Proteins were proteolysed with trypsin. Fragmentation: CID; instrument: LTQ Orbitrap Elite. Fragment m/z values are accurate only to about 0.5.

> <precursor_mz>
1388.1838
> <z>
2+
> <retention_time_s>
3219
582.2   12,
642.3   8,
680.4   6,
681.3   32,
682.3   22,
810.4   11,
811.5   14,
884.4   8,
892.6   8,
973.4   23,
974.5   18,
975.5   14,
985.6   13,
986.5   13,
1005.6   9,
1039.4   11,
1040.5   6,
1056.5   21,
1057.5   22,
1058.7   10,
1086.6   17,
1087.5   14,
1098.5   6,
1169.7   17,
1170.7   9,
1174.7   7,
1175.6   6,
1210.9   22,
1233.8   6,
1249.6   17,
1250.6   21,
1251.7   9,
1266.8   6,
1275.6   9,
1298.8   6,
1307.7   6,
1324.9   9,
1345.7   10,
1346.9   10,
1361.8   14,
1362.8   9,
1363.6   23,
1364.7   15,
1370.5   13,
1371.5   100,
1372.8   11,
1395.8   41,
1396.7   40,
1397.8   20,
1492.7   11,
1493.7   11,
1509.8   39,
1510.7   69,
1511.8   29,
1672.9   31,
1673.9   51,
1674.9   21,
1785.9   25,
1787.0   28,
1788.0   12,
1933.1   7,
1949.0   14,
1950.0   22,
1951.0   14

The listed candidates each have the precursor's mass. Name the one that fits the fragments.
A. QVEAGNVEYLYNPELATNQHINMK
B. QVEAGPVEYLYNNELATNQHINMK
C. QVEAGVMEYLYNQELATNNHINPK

A, that is, QVEAGNVEYLYNPELATNQHINMK.

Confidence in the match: 0.99
Peak identities: {"582.2": "b6-17", "642.3": "y5", "680.4": "b7-18", "681.3": "b7-17", "810.4": "b8-17", "884.4": "y7", "973.4": "b9-17", "974.5": "b9-17 isotope", "985.6": "y8", "1039.4": "y17^2 or y9-17", "1056.5": "y9", "1086.6": "b10-17", "1087.5": "b10-17 isotope", "1169.7": "y10", "1170.7": "y10 isotope", "1174.7": "y20^2", "1249.6": "b11-17", "1266.8": "b11", "1298.8": "y11", "1363.6": "b12-17", "1364.7": "b12-17 isotope", "1395.8": "y12", "1396.7": "y12 isotope", "1492.7": "y13-17", "1493.7": "y13-17 isotope", "1509.8": "y13", "1672.9": "y14", "1785.9": "y15", "1787.0": "y15 isotope", "1949.0": "y16"}